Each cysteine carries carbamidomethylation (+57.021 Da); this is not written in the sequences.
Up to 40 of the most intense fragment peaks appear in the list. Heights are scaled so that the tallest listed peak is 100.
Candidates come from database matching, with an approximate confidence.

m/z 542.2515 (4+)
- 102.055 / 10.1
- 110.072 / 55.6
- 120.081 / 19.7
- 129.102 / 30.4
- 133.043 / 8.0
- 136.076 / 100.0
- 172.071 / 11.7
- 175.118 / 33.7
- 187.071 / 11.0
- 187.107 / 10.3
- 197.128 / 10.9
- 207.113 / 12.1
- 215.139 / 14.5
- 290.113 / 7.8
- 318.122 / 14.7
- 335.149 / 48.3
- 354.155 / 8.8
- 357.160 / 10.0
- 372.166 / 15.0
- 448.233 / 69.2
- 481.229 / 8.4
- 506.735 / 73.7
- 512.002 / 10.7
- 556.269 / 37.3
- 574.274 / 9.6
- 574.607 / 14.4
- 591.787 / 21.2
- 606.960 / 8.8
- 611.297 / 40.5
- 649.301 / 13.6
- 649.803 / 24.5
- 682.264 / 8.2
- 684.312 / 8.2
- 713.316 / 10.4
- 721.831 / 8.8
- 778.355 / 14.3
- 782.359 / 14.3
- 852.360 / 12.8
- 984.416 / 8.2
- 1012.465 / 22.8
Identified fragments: 175.118 y1 +R, 335.149 y2 +C, 448.233 y3 +I, 611.297 y4 +Y, 782.359 y6 +GN, 984.416 y8 +DS, 372.166 b3 +AYH, 713.316 b6 +HFG, 357.160 b6 2+, 1012.465 b9 +LAD, 506.735 b9 2+, 556.269 b10 2+ +V, 591.787 b11 2+ +A, 649.301 b12 2+ +D, 778.355 b15 2+ +SGN, 318.122 y2-NH3, 852.360 y7-NH3, 354.155 b3-H2O, 207.113 a2, 172.071 internal-GN, 187.071 internal-AD, 110.072 Imm-H, 120.081 Imm-F, 133.043 Imm-C(cam), 136.076 Imm-Y
Best candidate: AYHHFGLADVADSGNYICR [secure]
Modified residues: only the fixed ones | Chemical formula: C95H136N28O29S | Calculated mass: 2164.9749 Da | Bond coverage: 11 of 18 | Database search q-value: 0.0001 | Precursor neutral mass: 2164.977 Da | Residues the ladder does not order: A1-H3, H4-G6, L7-D9, G14-N15

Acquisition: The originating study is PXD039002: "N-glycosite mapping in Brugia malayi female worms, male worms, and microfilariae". Sample organism: Brugia malayi. Digested with trypsin. Spectrometer: Q Exactive.